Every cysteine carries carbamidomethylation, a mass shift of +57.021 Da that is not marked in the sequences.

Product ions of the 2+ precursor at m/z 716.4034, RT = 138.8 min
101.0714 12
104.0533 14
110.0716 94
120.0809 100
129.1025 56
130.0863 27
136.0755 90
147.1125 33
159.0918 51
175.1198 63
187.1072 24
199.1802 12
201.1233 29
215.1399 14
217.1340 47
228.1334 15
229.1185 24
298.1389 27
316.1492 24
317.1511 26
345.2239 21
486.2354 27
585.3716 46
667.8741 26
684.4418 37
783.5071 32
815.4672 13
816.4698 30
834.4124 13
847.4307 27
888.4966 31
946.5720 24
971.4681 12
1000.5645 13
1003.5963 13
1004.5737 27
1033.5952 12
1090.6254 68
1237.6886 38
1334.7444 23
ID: PPFGSYVVPITVR
Probability correct: 0.99
Other possibilities: none in contention
Calculated mass: 1430.7922 Da
Precursor error: +0.0 ppm
Intensity explained: 50%
Bond coverage: 9 of 12
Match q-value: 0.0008
Protein match: Desmocollin-2 (DSC2, Q02487)
Position in protein: 641-653
Residues the ladder does not order: P9-V12
Interpreted peaks:
  120.08 imm(F)
  136.08 imm(Y)
  1090.63 y10
  175.12 y1
  585.37 y5
  1237.69 y11
  684.44 y6
  783.51 y7
  201.12 TV internal
  486.24 b5
  847.43 b8
  667.87 y12++
  946.57 y8
  1334.74 y12
  215.14 IT internal
  1033.60 y9

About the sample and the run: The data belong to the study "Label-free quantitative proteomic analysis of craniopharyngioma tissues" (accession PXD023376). Taxon: Homo sapiens. Sample conditions: material: tumor tissue; clinical group: papillary craniopharyngioma. enzyme=trypsin. Instrument used: Q Exactive Plus. Fragmentation used: HCD.